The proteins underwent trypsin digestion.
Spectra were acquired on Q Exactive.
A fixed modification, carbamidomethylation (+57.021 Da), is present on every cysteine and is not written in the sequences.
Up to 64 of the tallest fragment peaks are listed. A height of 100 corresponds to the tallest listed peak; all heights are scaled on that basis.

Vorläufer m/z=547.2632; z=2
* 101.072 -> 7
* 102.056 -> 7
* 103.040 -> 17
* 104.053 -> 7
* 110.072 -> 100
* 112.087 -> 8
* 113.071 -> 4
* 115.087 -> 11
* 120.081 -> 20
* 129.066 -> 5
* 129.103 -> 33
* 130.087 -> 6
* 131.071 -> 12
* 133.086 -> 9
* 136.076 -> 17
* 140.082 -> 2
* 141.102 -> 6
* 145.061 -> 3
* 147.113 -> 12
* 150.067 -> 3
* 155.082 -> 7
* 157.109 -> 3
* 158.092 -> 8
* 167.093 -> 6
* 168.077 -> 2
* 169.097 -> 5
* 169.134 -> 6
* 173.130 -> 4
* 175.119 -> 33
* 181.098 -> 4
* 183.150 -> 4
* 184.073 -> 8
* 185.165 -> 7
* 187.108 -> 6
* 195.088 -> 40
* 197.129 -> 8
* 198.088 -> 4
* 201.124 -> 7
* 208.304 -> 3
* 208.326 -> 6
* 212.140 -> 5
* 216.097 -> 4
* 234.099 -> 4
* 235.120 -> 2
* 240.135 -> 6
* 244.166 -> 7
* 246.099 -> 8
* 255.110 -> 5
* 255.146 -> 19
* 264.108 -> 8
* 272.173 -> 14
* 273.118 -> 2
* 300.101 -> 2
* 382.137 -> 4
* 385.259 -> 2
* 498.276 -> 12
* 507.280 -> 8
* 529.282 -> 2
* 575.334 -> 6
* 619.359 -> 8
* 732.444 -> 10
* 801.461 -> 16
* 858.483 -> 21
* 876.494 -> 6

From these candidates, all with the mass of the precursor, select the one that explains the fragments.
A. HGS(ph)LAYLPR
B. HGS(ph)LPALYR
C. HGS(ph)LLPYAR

HGS(ph)LAYLPR, option A.

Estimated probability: 0.99
Peak identities:
- immonium H, 110.072
- b2, 195.088
- y1, 175.119
- y8-98, 858.483
- y2-17, 255.146
- immonium Y, 136.076
- y7-98, 801.461
- y2, 272.173
- p-98(2+), 498.276
- y6, 732.444
- b3-98, 264.108
- immonium R-17, 112.087
- y5, 619.359
- y1-17, 158.092
- a2, 167.093
- y1-18, 157.109
- y3, 385.259